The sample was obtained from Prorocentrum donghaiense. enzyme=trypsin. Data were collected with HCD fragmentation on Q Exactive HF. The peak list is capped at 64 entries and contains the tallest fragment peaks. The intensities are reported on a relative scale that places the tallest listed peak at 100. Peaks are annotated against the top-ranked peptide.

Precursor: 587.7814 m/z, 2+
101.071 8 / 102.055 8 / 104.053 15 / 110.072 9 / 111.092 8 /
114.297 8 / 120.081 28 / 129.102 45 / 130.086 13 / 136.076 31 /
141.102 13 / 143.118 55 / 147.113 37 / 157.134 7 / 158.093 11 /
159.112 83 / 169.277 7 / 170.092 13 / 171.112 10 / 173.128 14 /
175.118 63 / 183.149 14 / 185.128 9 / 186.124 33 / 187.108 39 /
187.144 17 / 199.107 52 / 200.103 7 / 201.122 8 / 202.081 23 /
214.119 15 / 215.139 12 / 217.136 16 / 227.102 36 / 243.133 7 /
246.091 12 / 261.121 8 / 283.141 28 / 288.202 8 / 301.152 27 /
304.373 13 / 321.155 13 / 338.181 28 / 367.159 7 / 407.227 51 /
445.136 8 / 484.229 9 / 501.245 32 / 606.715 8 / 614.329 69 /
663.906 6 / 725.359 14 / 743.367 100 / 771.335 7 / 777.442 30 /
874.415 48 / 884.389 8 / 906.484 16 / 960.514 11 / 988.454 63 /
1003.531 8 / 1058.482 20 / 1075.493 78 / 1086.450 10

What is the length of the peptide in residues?
Number of residues: 9.

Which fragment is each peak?
175.12 y1, 338.18 y2, 501.25 y3, 614.33 y4, 743.37 y5, 874.42 y6, 988.45 y7, 1075.49 y8, 187.11 b2, 301.15 b3, 158.09 y1-NH3, 321.16 y2-NH3, 725.36 y5-H2O, 283.14 b3-H2O, 159.11 a2, 202.08 SN internal, 215.14 EL-CO internal, 243.13 EL internal, 246.09 NM internal, 102.06 imm(E), 104.05 imm(M), 136.08 imm(Y)

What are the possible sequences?
VSNMELYYR
Estimated confidence: almost certain, 99%
Also possible: none

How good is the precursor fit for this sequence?
Computed m/z 587.7817, giving -0.5 ppm error.

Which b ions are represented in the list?
b2 and b3.

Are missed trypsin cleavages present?
No, none.

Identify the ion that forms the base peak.
m/z 743.367 is identified as y5, representing the last 5 residues (ELYYR), charge 1+.